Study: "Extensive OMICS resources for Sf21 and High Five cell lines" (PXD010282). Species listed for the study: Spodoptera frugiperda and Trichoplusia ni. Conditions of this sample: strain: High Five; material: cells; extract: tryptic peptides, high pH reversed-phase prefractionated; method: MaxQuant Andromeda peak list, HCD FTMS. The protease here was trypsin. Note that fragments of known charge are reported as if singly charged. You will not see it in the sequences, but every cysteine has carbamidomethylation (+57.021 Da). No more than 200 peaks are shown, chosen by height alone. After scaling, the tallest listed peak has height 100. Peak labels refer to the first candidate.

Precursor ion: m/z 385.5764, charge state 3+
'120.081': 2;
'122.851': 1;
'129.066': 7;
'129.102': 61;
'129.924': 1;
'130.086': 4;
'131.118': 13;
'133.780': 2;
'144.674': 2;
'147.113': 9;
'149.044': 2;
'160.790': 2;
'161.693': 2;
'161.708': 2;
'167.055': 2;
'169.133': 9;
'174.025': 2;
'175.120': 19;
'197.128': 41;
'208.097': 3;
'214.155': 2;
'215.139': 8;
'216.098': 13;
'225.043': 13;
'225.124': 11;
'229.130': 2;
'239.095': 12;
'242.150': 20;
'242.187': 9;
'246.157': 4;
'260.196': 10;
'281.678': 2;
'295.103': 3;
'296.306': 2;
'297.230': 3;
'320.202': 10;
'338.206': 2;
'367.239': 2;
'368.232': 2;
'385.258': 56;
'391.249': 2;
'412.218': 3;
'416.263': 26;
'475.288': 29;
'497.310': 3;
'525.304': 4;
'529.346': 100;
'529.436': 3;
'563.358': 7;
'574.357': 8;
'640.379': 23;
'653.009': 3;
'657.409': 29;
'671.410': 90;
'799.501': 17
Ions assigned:
147.113: y1 +K
260.196: y2 +I
475.288: y4 +SQ
574.357: y5 +V
671.410: y6 +P
799.501: y7 +K
129.102: y1-H2O
130.086: y1-NH3
242.187: y2-H2O
391.249: y7-H2O^2+
225.124: b2-H2O
338.206: b3-H2O
563.358: b5-H2O
215.139: a2
412.218: internal PVSQ
525.304: internal PVSQI
Best hit: EIIKPVSQIK (99%)
Modified residues: none; Molecular formula: C53H95N13O15; Calculated monoisotopic mass: 1153.7071 Da; Cleavages seen: 6 of 9; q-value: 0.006; Protein match: Kinesin-like protein KIF20B isoform X1 (LOC113499871, A0A7E5W7P1); Protein positions: 1207-1216; Precursor neutral mass: 1153.707 Da; Residues the ladder does not order: E1-I3, S7-Q8